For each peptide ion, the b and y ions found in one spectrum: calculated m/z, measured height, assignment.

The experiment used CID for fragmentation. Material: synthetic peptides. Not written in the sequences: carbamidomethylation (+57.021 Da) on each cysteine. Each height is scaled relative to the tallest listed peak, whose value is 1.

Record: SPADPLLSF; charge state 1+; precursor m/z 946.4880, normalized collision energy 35
366.202:0.030 <y3>; 371.156:0.060 <b4>; 468.209:0.010 <b5>; 479.286:0.010 <y4>; 576.339:0.480 <y5>; 581.293:0.190 <b6>
691.366:0.050 <y6>; 694.377:1.000 <b7>; 762.403:0.140 <y7>; 781.409:0.940 <b8>; 859.456:0.020 <y8>

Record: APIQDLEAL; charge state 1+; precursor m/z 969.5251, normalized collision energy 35
410.240:0.080 <b4>; 525.267:0.170 <b5>; 638.351:0.230 <b6>; 688.351:0.090 <y6>; 767.393:0.970 <b7>; 801.435:0.010 <y7>
838.430:1.000 <b8>; 898.488:0.030 <y8>

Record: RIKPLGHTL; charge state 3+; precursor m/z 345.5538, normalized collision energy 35
132.102:0.100 <y1>; 233.150:0.250 <y2>; 248.174:0.150 <b4++>; 270.192:0.100 <b2>; 304.716:0.100 <b5++>; 319.187:0.550 <y6++>
398.287:0.450 <b3>; 401.756:1.000 <b7++>; 427.230:0.100 <y4>; 452.280:0.500 <b8++>; 637.367:0.050 <y6>

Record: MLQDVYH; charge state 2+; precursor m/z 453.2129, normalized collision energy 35
156.077:0.033 <y1>; 245.132:0.352 <b2>; 319.140:0.066 <y2>; 331.151:0.088 <y5++>; 373.190:0.220 <b3>; 387.693:0.099 <y6++>
418.208:0.494 <y3>; 488.217:0.033 <b4>; 533.235:0.374 <y4>; 587.286:0.033 <b5>; 661.294:1.000 <y5>; 750.349:0.022 <b6>
774.378:0.187 <y6>

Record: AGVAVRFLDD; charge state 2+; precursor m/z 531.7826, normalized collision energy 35
228.134:0.130 <b3>; 249.072:0.410 <y2>; 299.171:0.150 <b4>; 362.156:0.040 <y3>; 398.240:0.140 <b5>; 407.750:0.100 <b8++>
418.219:0.050 <y7++>; 465.264:0.700 <b9++>; 467.753:0.280 <y8++>; 496.264:0.050 <y9++>; 509.224:0.190 <y4>; 554.341:0.240 <b6>
665.325:0.410 <y5>; 701.409:0.130 <b7>; 764.394:0.370 <y6>; 814.493:1.000 <b8>; 835.431:0.460 <y7>; 929.520:0.070 <b9>
934.499:0.030 <y8>